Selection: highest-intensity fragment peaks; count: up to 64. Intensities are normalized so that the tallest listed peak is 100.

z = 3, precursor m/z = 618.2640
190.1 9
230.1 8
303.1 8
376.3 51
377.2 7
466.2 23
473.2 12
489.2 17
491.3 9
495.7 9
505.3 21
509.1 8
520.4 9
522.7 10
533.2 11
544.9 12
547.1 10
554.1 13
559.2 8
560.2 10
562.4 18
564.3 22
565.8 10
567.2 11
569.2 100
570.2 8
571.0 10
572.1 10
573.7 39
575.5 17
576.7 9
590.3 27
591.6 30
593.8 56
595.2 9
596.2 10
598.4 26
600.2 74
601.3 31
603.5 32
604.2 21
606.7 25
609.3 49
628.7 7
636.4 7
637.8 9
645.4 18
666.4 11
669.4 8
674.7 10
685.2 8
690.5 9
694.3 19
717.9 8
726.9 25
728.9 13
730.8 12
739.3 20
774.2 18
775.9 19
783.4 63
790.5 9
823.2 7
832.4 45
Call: (ac)-M(ox)LYLEDNS(ph)EDEK(tmt) (98%)
Mods: acetylation on the N-terminus, oxidation on M1, phosphorylation on S8 and a TMT 6/10/11-plex tag on K12
Theoretical neutral mass: 1851.7688 Da
Error: +0.7 ppm
Bond coverage: 6 of 11
From protein: phosphatidate phosphatase (Lpin2, E9PWN0)
Location: 1-12
Precursor neutral mass: 1851.770 Da
Residues the ladder does not order: E5-D10
Assignments:
376.3,y(1)+
505.3,y(2)+
637.8,y(8)++
694.3,y(9)++
775.9,y(10)++
832.4,y(11)++
190.1,b(1)+
303.1,b(2)+
466.2,b(3)+
674.7,b(10)++
739.3,b(11)++
628.7,y(8)-H2O++
783.4,y(11)-H3PO4++
377.2,y(1)+ isotope

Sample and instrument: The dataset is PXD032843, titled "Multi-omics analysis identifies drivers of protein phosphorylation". Species of origin: Mus musculus. Conditions of this sample: strain: Collaborative Cross strains (mixed in multiplex); material: liver; treatment: fasted 6 hours; extract: Fe-NTA phosphopeptide enrichment; multiplexed samples: male and female mice of 58 Collaborative Cross strains plus pooled reference. Proteolysis was carried out with trypsin. For these spectra the fragmentation method was CID. Fragment m/z values are accurate only to about 0.5.